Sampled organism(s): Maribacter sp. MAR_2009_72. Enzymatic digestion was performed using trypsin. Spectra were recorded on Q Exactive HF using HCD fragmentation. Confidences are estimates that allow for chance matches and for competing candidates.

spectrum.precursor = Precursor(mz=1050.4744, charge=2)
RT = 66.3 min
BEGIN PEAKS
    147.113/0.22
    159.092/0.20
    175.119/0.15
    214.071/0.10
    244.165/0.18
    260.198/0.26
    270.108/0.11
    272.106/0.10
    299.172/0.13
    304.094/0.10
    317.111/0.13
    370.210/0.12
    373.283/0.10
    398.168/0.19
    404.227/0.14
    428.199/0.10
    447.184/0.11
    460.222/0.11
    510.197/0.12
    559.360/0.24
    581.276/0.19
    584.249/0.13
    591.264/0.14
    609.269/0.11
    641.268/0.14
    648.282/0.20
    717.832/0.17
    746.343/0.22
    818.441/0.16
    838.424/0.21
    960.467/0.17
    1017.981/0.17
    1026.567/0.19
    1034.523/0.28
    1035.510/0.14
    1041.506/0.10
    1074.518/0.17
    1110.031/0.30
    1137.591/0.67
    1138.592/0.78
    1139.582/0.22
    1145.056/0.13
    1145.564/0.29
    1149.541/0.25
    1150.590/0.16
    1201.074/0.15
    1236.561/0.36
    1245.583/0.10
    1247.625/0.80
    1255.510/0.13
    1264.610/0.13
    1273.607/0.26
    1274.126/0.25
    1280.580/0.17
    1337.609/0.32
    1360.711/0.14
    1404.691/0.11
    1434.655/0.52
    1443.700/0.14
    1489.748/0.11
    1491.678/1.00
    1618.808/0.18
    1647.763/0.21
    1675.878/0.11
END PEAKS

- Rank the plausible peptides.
  YGMTGVGPGMDSEGSDWIIK (99%)

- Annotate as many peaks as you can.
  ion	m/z
y1	147.11
Imm-W	159.09
y2	260.20
GMD internal	304.09
y3	373.28
b5	510.20
y4	559.36
a6	581.28
b6-H2O	591.26
b6	609.27
b7-H2O	648.28
y13++	717.83
y14++	746.34
y7	818.44
y9	1034.52
y10	1149.54
y11	1280.58
y12	1337.61
y13	1434.66
y14	1491.68
y16	1647.76

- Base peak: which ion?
  The ion at m/z 1491.678 is y14, corresponding to the last 14 residues (GPGMDSEGSDWIIK), charge 1+.

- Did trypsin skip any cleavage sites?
  Count: 0.